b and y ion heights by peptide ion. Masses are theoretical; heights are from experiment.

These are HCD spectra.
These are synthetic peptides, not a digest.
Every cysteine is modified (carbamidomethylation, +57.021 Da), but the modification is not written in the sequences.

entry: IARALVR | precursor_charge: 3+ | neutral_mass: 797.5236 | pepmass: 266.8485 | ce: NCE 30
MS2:
458.3085 [37] (y4);
412.2667 [24] (b4);
387.2714 [8] (y3);
343.2270 [100] (y6 2+);
341.2296 [1] (b3);
307.7085 [7] (y5 2+);
274.1874 [7] (y2);
185.1284 [2] (b2);
175.1190 [32] (y1)

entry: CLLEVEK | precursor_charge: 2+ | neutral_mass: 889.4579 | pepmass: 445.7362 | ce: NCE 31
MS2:
730.4345 [23] (y6);
617.3505 [100] (y5);
516.2487 [5] (b4);
504.2664 [31] (y4);
387.2061 [10] (b3);
375.2238 [27] (y3);
309.1789 [3] (y5 2+);
276.1554 [24] (y2);
274.1220 [27] (b2);
147.1128 [21] (y1)

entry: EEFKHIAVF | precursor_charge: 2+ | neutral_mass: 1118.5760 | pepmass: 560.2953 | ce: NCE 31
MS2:
954.5043 [20] (b8);
861.4981 [14] (y7);
855.4359 [91] (b7);
784.3988 [35] (b6);
714.4297 [9] (y6);
671.3148 [36] (b5);
586.3348 [10] (y5);
534.2559 [5] (b4);
495.7740 [2] (y8 2+);
477.7558 [17] (b8 2+);
431.2527 [10] (y7 2+);
428.2216 [44] (b7 2+);
406.1609 [5] (b3);
392.7030 [17] (b6 2+);
265.1547 [73] (y2);
259.0925 [32] (b2);
166.0863 [100] (y1)

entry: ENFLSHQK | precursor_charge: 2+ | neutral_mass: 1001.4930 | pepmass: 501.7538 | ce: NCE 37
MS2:
873.4577 [4] (y7);
759.4148 [30] (y6);
728.3362 [1] (b6);
612.3464 [51] (y5);
499.2623 [100] (y4);
412.2303 [45] (y3);
391.1612 [10] (b3);
380.2110 [5] (y6 2+);
306.6768 [2] (y5 2+);
275.1714 [41] (y2);
244.0928 [58] (b2);
147.1128 [15] (y1)

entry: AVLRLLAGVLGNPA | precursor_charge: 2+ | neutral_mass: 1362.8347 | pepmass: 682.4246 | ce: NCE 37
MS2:
1177.7416 [30] (b12);
1063.6986 [11] (b11);
1006.6772 [6] (b10);
893.5931 [24] (b9);
794.5247 [15] (b8);
737.5032 [5] (b7);
666.4661 [4] (b6);
553.3820 [2] (b5);
440.2980 [4] (b4);
397.7660 [1] (b8 2+);
301.1506 [3] (y3);
187.1077 [100] (y2);
171.1128 [3] (b2)

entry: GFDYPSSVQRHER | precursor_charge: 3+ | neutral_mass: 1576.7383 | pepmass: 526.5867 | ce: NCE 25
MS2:
687.3315 [80] (y11 2+);
629.8180 [38] (y10 2+);
548.2863 [100] (y9 2+);
499.7599 [4] (y8 2+);
483.1874 [2] (b4);
320.1241 [27] (b3);
205.0972 [19] (b2);
175.1190 [2] (y1)

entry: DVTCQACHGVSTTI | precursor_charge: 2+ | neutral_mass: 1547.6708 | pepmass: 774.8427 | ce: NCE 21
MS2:
1334.5828 [6] (y12);
1316.5358 [21] (b12);
1233.5350 [9] (y11);
1215.4882 [26] (b11);
1128.4561 [100] (b10);
1073.5044 [11] (y10);
1029.3877 [4] (b9);
972.3662 [4] (b8);
945.4459 [19] (y9);
874.4088 [15] (y8);
835.3073 [3] (b7);
714.3781 [6] (y7);
709.2953 [27] (b13 2+);
675.2767 [10] (b6);
667.7950 [57] (y12 2+);
658.7715 [15] (b12 2+);
617.2712 [11] (y11 2+);
608.2477 [17] (b11 2+);
604.2396 [7] (b5);
564.7317 [31] (b10 2+);
515.1974 [4] (b9 2+);
476.1810 [7] (b4);
421.2293 [38] (y4);
334.1973 [21] (y3);
316.1503 [13] (b3);
233.1496 [82] (y2);
215.1026 [13] (b2);
132.1019 [3] (y1)

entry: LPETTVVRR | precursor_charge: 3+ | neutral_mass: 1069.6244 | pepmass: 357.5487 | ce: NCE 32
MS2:
860.4948 [5] (y7);
731.4523 [9] (y6);
630.4045 [10] (y5);
529.3569 [6] (y4);
479.2774 [68] (y8 2+);
430.7511 [100] (y7 2+);
430.2885 [8] (y3);
366.2298 [70] (y6 2+);
331.2201 [4] (y2);
315.7059 [10] (y5 2+);
265.1821 [5] (y4 2+);
215.6479 [1] (y3 2+);
211.1441 [4] (b2);
175.1190 [62] (y1)

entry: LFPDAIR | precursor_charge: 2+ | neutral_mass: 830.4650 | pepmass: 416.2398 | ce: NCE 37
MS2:
718.3882 [3] (y6);
571.3198 [100] (y5);
474.2671 [74] (y4);
359.2401 [87] (y3);
288.2030 [4] (y2);
286.1635 [24] (y5 2+);
261.1598 [3] (b2);
175.1190 [35] (y1)

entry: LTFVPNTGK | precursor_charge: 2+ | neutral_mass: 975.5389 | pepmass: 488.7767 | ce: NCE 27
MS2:
863.4622 [16] (y8);
762.4145 [63] (y7);
615.3461 [24] (y6);
516.2776 [100] (y5);
461.2758 [3] (b4);
432.2347 [4] (y8 2+);
419.2249 [2] (y4);
381.7109 [2] (y7 2+);
362.2074 [7] (b3);
305.1819 [3] (y3);
258.6425 [2] (y5 2+);
215.1390 [34] (b2);
147.1128 [1] (y1)

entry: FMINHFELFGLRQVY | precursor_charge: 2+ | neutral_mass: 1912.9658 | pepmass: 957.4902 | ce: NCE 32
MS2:
1635.8641 [8] (y13);
1522.7802 [29] (y12);
1505.7722 [6] (b12);
1408.7372 [36] (y11);
1349.6711 [4] (b11);
1271.6783 [100] (y10);
1236.5870 [5] (b10);
1179.5656 [11] (b9);
1124.6099 [75] (y9);
1032.4972 [15] (b8);
995.5673 [47] (y8);
919.4131 [25] (b7);
883.9560 [15] (y14 2+);
882.4832 [60] (y7);
866.9532 [34] (b14 2+);
818.4357 [29] (y13 2+);
817.4190 [28] (b13 2+);
790.3705 [27] (b6);
761.8937 [37] (y12 2+);
753.3897 [25] (b12 2+);
735.4148 [60] (y6);
704.8723 [49] (y11 2+);
678.3933 [14] (y5);
643.3021 [48] (b5);
565.3093 [27] (y4);
506.2432 [10] (b4);
409.2082 [4] (y3);
392.2002 [16] (b3);
279.1162 [89] (b2);
182.0812 [8] (y1)

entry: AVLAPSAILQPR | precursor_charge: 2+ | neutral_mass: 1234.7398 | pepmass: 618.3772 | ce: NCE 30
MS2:
1065.6415 [7] (y10);
952.5574 [15] (y9);
881.5203 [100] (y8);
784.4676 [10] (y7);
697.4355 [5] (y6);
626.3984 [5] (y5);
610.3559 [2] (b7);
513.3143 [7] (y4);
476.7823 [6] (y9 2+);
441.2638 [34] (y8 2+);
400.2303 [4] (y3);
355.2340 [10] (b4);
284.1969 [44] (b3);
272.1717 [5] (y2);
175.1190 [2] (y1);
171.1128 [21] (b2)

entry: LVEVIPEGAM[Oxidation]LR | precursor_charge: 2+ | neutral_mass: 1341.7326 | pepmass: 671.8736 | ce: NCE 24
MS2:
1130.5874 [8] (y10);
1001.5448 [7] (y9);
902.4764 [16] (y8);
789.3923 [100] (y7);
692.3396 [1] (y6);
565.7974 [2] (y10 2+);
563.2970 [2] (y5);
554.3548 [16] (b5);
451.7419 [3] (y8 2+);
441.2708 [37] (b4);
395.1998 [7] (y7 2+);
342.2024 [22] (b3);
213.1598 [10] (b2)

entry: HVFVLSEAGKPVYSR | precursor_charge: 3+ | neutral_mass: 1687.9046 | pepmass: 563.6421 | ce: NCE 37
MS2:
1206.6477 [9] (y11);
1093.5636 [16] (y10);
1006.5316 [6] (y9);
940.4887 [2] (b9);
883.4672 [2] (b8);
877.4890 [14] (y8);
812.4301 [4] (b7);
806.4519 [18] (y7);
749.4304 [4] (y6);
726.8959 [3] (y13 2+);
683.3875 [3] (b6);
653.3617 [2] (y12 2+);
621.3355 [100] (y5);
603.8275 [4] (y11 2+);
596.3555 [8] (b5);
547.2855 [5] (y10 2+);
524.2827 [8] (y4);
483.2714 [13] (b4);
439.2481 [2] (y8 2+);
425.2143 [10] (y3);
384.2030 [11] (b3);
311.1714 [7] (y5 2+);
262.1510 [2] (y2);
237.1346 [30] (b2);
175.1190 [7] (y1)